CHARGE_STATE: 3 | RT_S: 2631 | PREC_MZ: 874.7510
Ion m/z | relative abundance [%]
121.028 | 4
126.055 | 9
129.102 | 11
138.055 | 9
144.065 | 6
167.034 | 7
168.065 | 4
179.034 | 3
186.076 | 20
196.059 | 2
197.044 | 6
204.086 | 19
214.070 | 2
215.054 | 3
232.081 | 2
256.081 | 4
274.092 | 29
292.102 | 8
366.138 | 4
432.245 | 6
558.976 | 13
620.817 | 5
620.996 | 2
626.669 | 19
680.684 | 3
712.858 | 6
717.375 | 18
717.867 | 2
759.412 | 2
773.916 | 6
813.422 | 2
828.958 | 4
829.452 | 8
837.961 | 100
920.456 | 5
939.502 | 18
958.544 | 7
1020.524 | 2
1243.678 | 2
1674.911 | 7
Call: no peptide assigned
Measured neutral mass: 2621.231 Da

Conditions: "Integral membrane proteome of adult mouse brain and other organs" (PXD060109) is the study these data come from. This sample is of Mus musculus origin. Conditions of this sample: genotype: wild type; material: lung; extract: integral membrane fraction (carbonate-extracted); time: adult. The peptides result from digestion with trypsin.